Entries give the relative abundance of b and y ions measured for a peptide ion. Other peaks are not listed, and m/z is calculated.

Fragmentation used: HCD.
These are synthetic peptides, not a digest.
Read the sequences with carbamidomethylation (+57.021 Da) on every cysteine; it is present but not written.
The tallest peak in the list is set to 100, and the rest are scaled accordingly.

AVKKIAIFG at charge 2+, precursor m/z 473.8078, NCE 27
171.113	28	b2
223.108	100	y2
299.208	2	b3
336.192	3	y3
362.758	6	b7++
388.755	25	y7++
407.229	1	y4
427.303	6	b4
436.292	21	b8++
438.289	13	y8++
540.387	9	b5
611.424	21	b6
648.408	14	y6
724.508	69	b7
776.503	52	y7
875.571	2	y8

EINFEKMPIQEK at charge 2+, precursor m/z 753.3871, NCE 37
147.113	20	y1
243.134	19	b2
276.155	15	y2
357.177	22	b3
404.214	22	y3
437.247	2	y7++
504.245	6	b4
517.298	9	y4
575.302	4	y9++
614.351	100	y5
633.288	9	b5
688.866	1	y11++
745.391	35	y6
761.383	2	b6
873.486	18	y7
892.423	11	b7
989.476	2	b8
1002.529	12	y8
1102.560	1	b9
1149.597	5	y9
1263.640	5	y10

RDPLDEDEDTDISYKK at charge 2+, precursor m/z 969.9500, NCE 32
147.113	18	y1
272.135	91	b2
275.208	56	y2
438.271	21	y3
482.272	13	b4
525.303	43	y4
543.223	7	b9++
593.747	6	b10++
597.299	85	b5
638.387	40	y5
651.260	10	b11++
726.342	13	b6
751.318	8	b13++
841.369	39	b7
854.462	20	y7
896.897	5	b15++
969.489	8	y8
1085.438	41	b9
1098.531	13	y9
1186.486	9	b10
1301.513	100	b11
1342.601	18	y11
1414.597	23	b12
1501.629	26	b13
1664.692	29	b14
1667.765	17	y14
1792.787	6	b15

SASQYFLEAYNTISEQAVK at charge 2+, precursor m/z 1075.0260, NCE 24
159.076	20	b2
317.218	13	y3
374.167	21	b4
445.277	16	y4
537.230	34	b5
574.320	16	y5
661.352	57	y6
684.299	20	b6
774.436	16	y7
797.383	14	b7
926.425	14	b8
989.526	56	y9
997.463	27	b9
1152.589	79	y10
1160.526	21	b10
1223.627	74	y11
1352.669	100	y12
1465.753	76	y13
1612.822	74	y14
1775.885	26	y15

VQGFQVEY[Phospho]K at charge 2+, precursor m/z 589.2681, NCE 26
147.113	2	y1
228.134	40	b2
285.156	8	b3
390.142	11	y2
432.224	3	b4
519.185	12	y3
539.734	19	y8++
560.283	2	b5
618.253	12	y4
659.351	1	b6
746.312	5	y5
788.394	1	b7
893.380	7	y6
950.402	100	y7

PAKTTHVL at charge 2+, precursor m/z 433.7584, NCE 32
132.102	12	y1
169.097	38	b2
231.170	26	y2
297.192	7	b3
318.677	100	b6++
349.713	7	y6++
368.211	51	b7++
385.232	11	y7++
398.240	5	b4
469.277	16	y4
570.325	23	y5
636.346	49	b6
698.420	41	y6
769.457	48	y7

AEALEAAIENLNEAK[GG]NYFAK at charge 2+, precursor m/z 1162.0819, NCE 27
147.113	5	y1
201.087	16	b2
218.150	18	y2
272.124	45	b3
365.218	26	y3
385.208	36	b4
514.251	31	b5
528.282	23	y4
585.288	54	b6
642.325	35	y5
656.325	100	b7
769.409	42	b8
884.462	27	y6
898.452	21	b9
905.460	15	y15++
955.500	32	y7
969.981	11	y16++
979.976	4	b17++
1012.495	12	b10
1026.523	16	y17++
1053.510	6	b18++
1062.042	16	y18++
1084.542	20	y8
1089.029	4	b19++
1125.579	25	b11
1126.563	12	y19++
1198.585	60	y9
1311.669	24	y10
1368.664	9	b13
1425.712	54	y11
1554.755	88	y12
1667.839	43	y13
1681.839	6	b15
1738.876	28	y14
1809.913	19	y15
1938.956	6	y16

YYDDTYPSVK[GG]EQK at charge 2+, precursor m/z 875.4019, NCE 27
147.113	2	y1
275.171	2	y2
327.134	8	b2
404.214	2	y3
442.161	6	b3
465.256	3	y7++
557.188	7	b4
646.352	9	y4
658.235	11	b5
712.339	4	y11++
745.420	3	y5
793.870	2	y12++
821.299	7	b6
832.452	5	y6
929.505	100	y7
1092.568	23	y8
1193.616	8	y9
1308.643	8	y10
1346.590	1	b10
1423.670	15	y11

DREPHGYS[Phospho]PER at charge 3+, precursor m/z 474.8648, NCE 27
175.119	35	y1
272.135	5	b2
318.148	100	b5++
346.659	47	b6++
394.652	12	y6++
401.178	94	b3
401.214	61	y3
428.191	22	b7++
498.231	27	b4
511.708	71	y8++
568.213	18	y4
624.738	14	b10++
635.290	34	b5
692.311	8	b6
731.276	7	y5
788.297	54	y6
855.374	5	b7

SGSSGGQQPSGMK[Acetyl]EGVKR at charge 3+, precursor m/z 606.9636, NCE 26
145.061	19	b2
175.119	2	y1
232.093	14	b3
459.304	2	y4
517.277	2	y9++
565.803	78	y10++
629.832	22	y11++
689.285	3	b8
693.862	10	y12++
722.372	44	y13++
750.883	100	y14++
794.399	65	y15++
837.915	31	y16++
866.426	8	y17++
1130.599	13	y10